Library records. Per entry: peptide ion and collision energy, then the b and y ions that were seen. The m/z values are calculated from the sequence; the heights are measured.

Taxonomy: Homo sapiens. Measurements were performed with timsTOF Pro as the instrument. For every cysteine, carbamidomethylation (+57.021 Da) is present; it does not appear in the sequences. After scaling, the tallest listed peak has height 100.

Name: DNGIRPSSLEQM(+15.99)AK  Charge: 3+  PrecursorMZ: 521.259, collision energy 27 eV
365.185=46[y3] 368.189=29[y6^2] 455.221=100[y8^2] 493.244=31[y4] 503.747=73[y9^2]
556.284=25[b5] 581.798=18[y10^2] 622.286=90[y5] 638.340=30[y11^2] 666.851=65[y12^2]
723.872=42[y13^2] 735.371=40[y6] 740.369=18[b7] 822.403=44[y7] 827.401=54[b8]
940.485=10[b9] 1006.487=35[y9]

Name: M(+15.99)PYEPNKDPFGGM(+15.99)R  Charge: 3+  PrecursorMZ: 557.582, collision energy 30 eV
340.663=58[y6^2] 398.176=62[y7^2] 408.159=59[b3] 436.197=84[y4] 496.213=94[b8^2]
537.201=11[b4] 567.772=95[y10^2] 583.266=68[y5] 618.274=61[b10^2] 632.293=59[y11^2]
634.254=57[b5] 680.318=100[y6] 713.825=23[y12^2] 762.351=55[y13^2] 795.345=69[y7]
876.392=64[b7] 923.440=56[y8] 991.419=31[b8]

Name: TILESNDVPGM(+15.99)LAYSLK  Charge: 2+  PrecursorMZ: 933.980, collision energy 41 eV
215.139=56[b2] 260.197=12[y2] 328.223=28[b3] 347.229=25[y3] 457.266=40[b4]
510.292=26[y4] 544.298=21[b5] 581.329=17[y5] 658.341=28[b6] 694.413=30[y6]
773.368=5[b7] 841.449=10[y7] 872.436=57[b8] 898.470=11[y8] 969.489=10[b9]
995.523=100[y9] 1094.591=5[y10] 1173.546=12[b11] 1209.618=10[y11] 1323.661=24[y12]
1410.693=10[y13] 1539.736=10[y14]

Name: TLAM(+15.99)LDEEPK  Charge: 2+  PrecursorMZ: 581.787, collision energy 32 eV
215.139=41[b2] 244.166=53[y2] 286.176=54[b3] 433.212=57[b4] 502.251=68[y4]
617.278=69[y5] 730.362=100[y6] 877.397=64[y7] 948.434=39[y8] 1061.518=53[y9]

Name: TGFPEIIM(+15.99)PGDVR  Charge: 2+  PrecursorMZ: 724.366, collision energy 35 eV
274.187=94[y2] 306.145=68[b3] 389.214=14[y3] 543.289=79[y5] 645.324=100[b6]
690.324=17[y6] 758.408=66[b7] 803.408=32[y7] 916.492=30[y8] 1045.535=63[y9]
1142.587=59[y10]

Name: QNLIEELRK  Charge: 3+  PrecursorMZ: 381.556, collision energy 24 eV
243.109=35[b2] 273.174=23[y4^2] 303.214=41[y2] 337.695=28[y5^2] 356.193=32[b3]
394.237=28[y6^2] 416.298=72[y3] 450.779=32[y7^2] 545.341=74[y4] 598.320=14[b5]
674.383=100[y5] 787.467=32[y6] 840.446=31[b7] 900.551=5[y7]

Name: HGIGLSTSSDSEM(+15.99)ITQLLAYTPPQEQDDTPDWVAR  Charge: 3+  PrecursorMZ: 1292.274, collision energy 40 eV
345.224=25[y3] 478.228=8[b10^2] 478.277=29[b5] 666.357=15[b7] 716.325=19[b14^2]
743.383=13[y6] 827.379=53[y14^2] 840.421=5[b9] 844.431=4[y7] 877.903=17[y15^2]
887.420=27[b17^2] 943.962=28[b18^2] 955.448=23[b10] 959.434=33[y16^2] 979.480=18[b19^2]
994.953=4[y17^2] 1042.480=19[b11] 1061.012=17[b20^2] 1111.536=100[b21^2] 1171.523=8[b12]
1337.139=14[b25^2] 1566.719=27[b29^2] 1653.750=20[y14] 1655.756=4[y29^2] 1672.759=15[b31^2]

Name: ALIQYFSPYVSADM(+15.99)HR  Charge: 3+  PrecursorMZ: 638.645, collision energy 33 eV
298.213=55[b3] 312.178=42[y2] 366.658=25[y6^2] 416.193=47[y7^2] 426.271=29[b4]
459.213=32[y3] 497.724=30[y8^2] 546.251=57[y9^2] 574.240=5[y4] 589.334=26[b5]
589.767=30[y10^2] 645.277=55[y5] 663.301=52[y11^2] 732.309=100[y6] 744.832=40[y12^2]
808.862=23[y13^2] 823.435=14[b7] 831.378=22[y7] 994.441=16[y8] 1091.494=27[y9]
1178.526=16[y10] 1325.594=13[y11]

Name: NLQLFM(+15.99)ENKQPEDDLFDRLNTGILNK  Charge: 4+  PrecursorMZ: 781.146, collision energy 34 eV
261.156=9[y2] 356.193=20[b3] 374.240=24[y3] 469.277=31[b4] 487.324=4[y4]
514.814=39[y9^2] 567.784=55[b9^2] 616.345=18[b5] 631.814=24[b10^2] 645.393=20[y6]
645.862=21[y11^2] 702.404=31[y12^2] 744.861=23[b12^2] 759.436=22[y7] 759.917=25[y13^2]
763.381=28[b6] 802.375=19[b13^2] 817.431=25[y14^2] 872.520=13[y8] 881.952=30[y15^2]
892.423=9[b7] 930.479=100[y16^2] 994.508=27[y17^2] 1058.555=9[y18^2] 1115.577=4[y19^2]
1134.561=4[b9] 1143.648=11[y10] 1182.070=9[b19^2] 1253.616=14[y21^2] 1262.620=10[b10]

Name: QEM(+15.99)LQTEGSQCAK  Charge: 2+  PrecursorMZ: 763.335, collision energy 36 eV
258.108=61[b2] 378.181=12[y3] 405.144=46[b3] 506.239=85[y4] 518.228=100[b4]
593.271=57[y5] 646.286=38[b5] 650.293=62[y6] 747.334=50[b6] 779.335=22[y7]
880.383=45[y8] 1008.441=11[y9] 1020.430=11[b9] 1121.526=59[y10] 1268.561=10[y11]
1379.557=47[b12]

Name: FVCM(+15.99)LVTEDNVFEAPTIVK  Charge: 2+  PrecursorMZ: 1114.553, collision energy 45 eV
246.181=70[y2] 359.265=54[y3] 407.175=37[b3] 460.313=26[y4] 554.210=59[b4]
557.366=94[y5] 628.403=14[y6] 667.294=69[b5] 757.445=48[y7] 766.363=47[b6]
867.410=49[b7] 904.514=10[y8] 996.453=29[b8] 1003.582=54[y9] 1111.480=59[b9]
1117.625=14[y10] 1225.523=29[b10] 1232.652=100[y11] 1324.591=13[b11] 1462.742=11[y13]
1561.811=46[y14]

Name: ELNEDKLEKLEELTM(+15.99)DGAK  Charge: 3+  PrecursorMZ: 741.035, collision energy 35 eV
243.134=40[b2] 275.171=36[y3] 357.177=39[b3] 390.198=56[y4] 486.238=37[b8^2]
537.234=9[y5] 550.285=41[b9^2] 561.771=33[y10^2] 601.246=26[b5] 606.827=33[b10^2]
625.818=35[y11^2] 638.281=66[y6] 671.348=36[b11^2] 690.340=33[y12^2] 729.341=100[b6]
735.870=41[b12^2] 746.882=77[y13^2] 751.365=37[y7] 810.929=31[y14^2] 842.425=54[b7]
842.936=14[b14^2] 868.443=75[y15^2] 880.408=35[y8] 932.964=53[y16^2] 971.468=38[b8]
973.967=33[b16^2] 989.986=67[y17^2] 1009.451=33[y9] 1037.996=33[b18^2] 1099.563=15[b9]
1122.535=14[y10] 1341.690=26[b11]

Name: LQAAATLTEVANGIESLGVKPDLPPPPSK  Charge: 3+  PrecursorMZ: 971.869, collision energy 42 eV
242.150=86[b2] 313.187=100[b3] 331.198=6[y3] 384.224=72[b4] 428.250=60[y4]
455.261=53[b5] 525.303=30[y5] 538.311=58[y10^2] 556.309=23[b6] 587.845=18[y11^2]
622.356=60[y6] 669.393=42[b7] 735.440=38[y7] 770.441=44[b8] 780.935=13[y15^2]
850.467=36[y8] 865.988=39[y17^2] 899.483=23[b9] 923.009=27[y18^2] 947.520=24[y9]
958.528=28[y19^2] 998.552=15[b10] 1008.062=30[y20^2] 1032.570=7[b21^2] 1069.589=33[b11]
1072.583=40[y21^2] 1075.615=37[y10] 1123.107=45[y22^2] 1179.649=54[y23^2] 1183.632=26[b12]
1230.173=78[y24^2] 1231.704=22[y12] 1240.653=20[b13] 1265.692=52[y25^2] 1301.210=34[y26^2]
1336.729=37[y27^2] 1560.863=19[y15]